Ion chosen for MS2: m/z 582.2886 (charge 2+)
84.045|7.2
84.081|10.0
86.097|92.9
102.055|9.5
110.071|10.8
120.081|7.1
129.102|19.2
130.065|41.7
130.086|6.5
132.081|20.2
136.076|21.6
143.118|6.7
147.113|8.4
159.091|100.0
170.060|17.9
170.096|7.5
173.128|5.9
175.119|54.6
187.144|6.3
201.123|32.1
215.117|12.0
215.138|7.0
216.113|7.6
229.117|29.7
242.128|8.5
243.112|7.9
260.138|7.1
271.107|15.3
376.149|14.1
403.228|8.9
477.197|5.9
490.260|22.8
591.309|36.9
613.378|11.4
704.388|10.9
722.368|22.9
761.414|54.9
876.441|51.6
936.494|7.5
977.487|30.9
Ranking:
* WTDGLTSLDR (secure)
Modifications: none
Chemical formula: C50H78N14O18
Monoisotopic mass: 1162.5619 Da
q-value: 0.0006
Precursor neutral mass: 1162.563 Da
Stretches of unproven order: L8-D9
What each peak is:
imm. W 159.09
imm. L/I 86.10
y7 761.41
y1 175.12
y8 876.44
y5 591.31
internal SL 201.12
y9 977.49
internal LD 229.12
y4 490.26
y6 704.39
y3 403.23
a2 260.14
internal LT 215.14
internal LT-CO 187.14
internal SL-CO 173.13

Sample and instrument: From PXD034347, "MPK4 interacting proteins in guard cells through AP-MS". Material from Arabidopsis thaliana was analysed. Conditions of this sample: treatment: bait: anti-FLAG immunoprecipitation; extract: anti-FLAG immunoprecipitate. Digestion protease: trypsin. Fragment spectra were generated by HCD and measured on Q Exactive.